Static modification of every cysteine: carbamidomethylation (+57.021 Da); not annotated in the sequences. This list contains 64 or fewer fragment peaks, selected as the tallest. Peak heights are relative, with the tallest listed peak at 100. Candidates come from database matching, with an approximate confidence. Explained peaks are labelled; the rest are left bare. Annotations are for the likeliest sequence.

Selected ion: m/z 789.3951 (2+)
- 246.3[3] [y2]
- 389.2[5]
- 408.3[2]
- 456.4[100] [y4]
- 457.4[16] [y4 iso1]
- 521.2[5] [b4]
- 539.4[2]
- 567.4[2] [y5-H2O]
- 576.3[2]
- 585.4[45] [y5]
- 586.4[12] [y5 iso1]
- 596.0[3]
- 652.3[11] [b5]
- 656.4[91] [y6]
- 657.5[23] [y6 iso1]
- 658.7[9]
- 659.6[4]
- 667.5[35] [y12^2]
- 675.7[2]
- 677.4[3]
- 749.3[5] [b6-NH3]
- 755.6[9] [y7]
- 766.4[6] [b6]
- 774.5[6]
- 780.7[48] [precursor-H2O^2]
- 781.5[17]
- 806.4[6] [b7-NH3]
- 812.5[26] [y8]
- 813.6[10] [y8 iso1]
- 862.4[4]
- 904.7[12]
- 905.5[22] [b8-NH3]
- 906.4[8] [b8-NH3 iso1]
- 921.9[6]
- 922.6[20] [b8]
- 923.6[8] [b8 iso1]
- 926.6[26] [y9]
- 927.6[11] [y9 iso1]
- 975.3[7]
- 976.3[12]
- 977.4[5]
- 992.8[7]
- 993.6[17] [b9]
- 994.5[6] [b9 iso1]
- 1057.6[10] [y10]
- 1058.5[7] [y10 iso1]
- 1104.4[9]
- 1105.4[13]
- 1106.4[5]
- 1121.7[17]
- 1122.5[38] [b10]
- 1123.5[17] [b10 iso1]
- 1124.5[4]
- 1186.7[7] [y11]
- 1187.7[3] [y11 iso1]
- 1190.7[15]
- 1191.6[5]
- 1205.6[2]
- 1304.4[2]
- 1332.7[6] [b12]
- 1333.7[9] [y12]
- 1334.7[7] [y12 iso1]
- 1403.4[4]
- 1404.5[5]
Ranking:
* IMFEMNGVAEPIAR 99%
Modifications: none
Monoisotopic mass: 1576.7742 Da
Precursor error: +0.9 ppm
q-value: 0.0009
From protein: Large ribosomal subunit protein uL16 (rplP, B1XJT2)
Protein positions: 102-115
Order not fixed by the main ion series: I1-M2, P11-I12, A13-R14

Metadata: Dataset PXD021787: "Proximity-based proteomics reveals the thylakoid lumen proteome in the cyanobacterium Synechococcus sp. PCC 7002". The study covers Synechococcus sp. and Picosynechococcus sp. PCC 7002. In vivo biotin-phenol/H2O2 labelling, bead-beating lysis in RIPA buffer, streptavidin bead enrichment, on-bead trypsin digestion, STAGE-tip desalting; nanoLC on BEH C18 with a 160 min gradient, Q Exactive HF-X top-12 DDA; MaxQuant LFQ. Conditions of this sample: strain: PCC 7002; material: cells; medium: A+ medium, 37 °C, continuous light; treatment: biotin-phenol 2.5 mM 30 min then H2O2 10 mM 1 min (APEX2 labelling); extract: streptavidin enrichment of biotinylated proteins, on-bead trypsin digest. The proteins had been digested by trypsin. What were the spectra measured on? Q Exactive HF-X. The fragment scans are low resolution (about ±0.5 m/z).